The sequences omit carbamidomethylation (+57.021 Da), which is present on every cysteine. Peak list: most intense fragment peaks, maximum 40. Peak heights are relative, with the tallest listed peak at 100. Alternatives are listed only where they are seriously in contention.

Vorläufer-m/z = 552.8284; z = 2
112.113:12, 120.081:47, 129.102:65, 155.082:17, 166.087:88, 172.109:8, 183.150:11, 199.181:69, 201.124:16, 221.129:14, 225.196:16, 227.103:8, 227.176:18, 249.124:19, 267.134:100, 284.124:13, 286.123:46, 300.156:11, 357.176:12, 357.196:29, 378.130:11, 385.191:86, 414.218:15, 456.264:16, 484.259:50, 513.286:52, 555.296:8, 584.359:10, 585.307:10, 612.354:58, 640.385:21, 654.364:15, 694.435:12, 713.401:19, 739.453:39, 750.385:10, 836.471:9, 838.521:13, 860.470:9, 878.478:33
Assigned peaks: 120.081 (Imm-F), 155.082 (PG internal), 166.087 (y1), 199.181 (a2), 201.124 (VT internal), 227.176 (b2), 249.124 (y2-H2O), 267.134 (y2), 286.123 (PGM internal), 385.191 (PGMV internal), 414.218 (KPGM internal), 484.259 (PGMVV internal), 585.307 (PGMVVT internal), 640.385 (b6), 739.453 (b7), 750.385 (y7), 838.521 (b8), 860.470 (y8-H2O), 878.478 (y8)
ID: IIKPGMVVTF
Reliability: 0.99
Modifications: none | Elemental formula: C53H89N11O12S | Calculated monoisotopic mass: 1103.6413 Da | Precursor mass error: +0.9 ppm | Backbone bonds with an ion: 6 of 9 | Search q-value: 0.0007 | Taxon: Caenorhabditis elegans | Neutral mass: 1103.642 Da | Cleavage: one end was not made by the enzyme | Order not fixed by the main ion series: P4-M6

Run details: The sample comes from Caenorhabditis elegans. Recorded for this sample: strain: syp-4::ha(ie29); gfp::cosa-1(meIs8); genotype: HA-tagged SYP-4, GFP-tagged COSA-1; material: meiotic nuclei from germline; time: young adult (48 hours after L1); medium: peptone-enriched nematode growth medium with E. coli OP50; treatment: bait: anti-HA antibody (SYP-4::HA); extract: anti-HA immunoprecipitation, in-gel digestion. The protease here was chymotrypsin.